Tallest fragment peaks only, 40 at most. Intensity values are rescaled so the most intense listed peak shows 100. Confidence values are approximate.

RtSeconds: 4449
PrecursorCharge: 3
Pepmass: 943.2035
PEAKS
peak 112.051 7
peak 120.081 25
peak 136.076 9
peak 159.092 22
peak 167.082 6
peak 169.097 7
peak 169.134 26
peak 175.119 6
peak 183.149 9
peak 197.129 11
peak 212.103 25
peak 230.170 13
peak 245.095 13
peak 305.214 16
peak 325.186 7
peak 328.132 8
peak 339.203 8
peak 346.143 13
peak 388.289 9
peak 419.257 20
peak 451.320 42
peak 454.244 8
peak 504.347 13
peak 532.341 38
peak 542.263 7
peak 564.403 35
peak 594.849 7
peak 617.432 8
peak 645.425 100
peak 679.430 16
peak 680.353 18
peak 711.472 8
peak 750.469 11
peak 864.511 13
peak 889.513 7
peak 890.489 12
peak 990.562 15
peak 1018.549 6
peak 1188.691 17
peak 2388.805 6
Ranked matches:
- (+304.21)-NILPM(+15.99)TPVWAPVPNLNADLK(+304.21) (99%)
Formula: C118[13C]14H213N27[15N]4O34S
Explained intensity: 78%
Bonds covered: 11 of 19
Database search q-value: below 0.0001
From protein: Protein transport protein Sec24B (SEC24B, O95487)
Location: 532-551
Observed mass: 2826.589 Da
Peak assignments: 451.32: y1, 564.40: y2, 679.43: y3, 750.47: y4, 864.51: y5, 1188.69: y8, 594.85: y8^2, 419.26: b1, 532.34: b2, 645.43: b3, 889.51: b5, 990.56: b6, 504.35: a2, 617.43: a3, 169.10: int(AP), 169.13: int(PV-CO), 197.13: int(PV), 212.10: int(PN), 245.10: int(PM(+15.99)), 325.19: int(PNL), 328.13: int(PM(+15.99)T-H2O), 346.14: int(PM(+15.99)T), 454.24: int(PVWA), 542.26: int(PM(+15.99)TPV), 159.09: imm W, 305.21: cleaved tag

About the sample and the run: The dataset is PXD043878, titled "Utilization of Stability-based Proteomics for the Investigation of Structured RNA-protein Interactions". The sample analysed here came from Homo sapiens. The sample: strain: LNCaP; material: nuclear lysate. The proteins underwent trypsin digestion. The mass spectrometer used was Orbitrap Exploris 480, with HCD as the fragmentation method.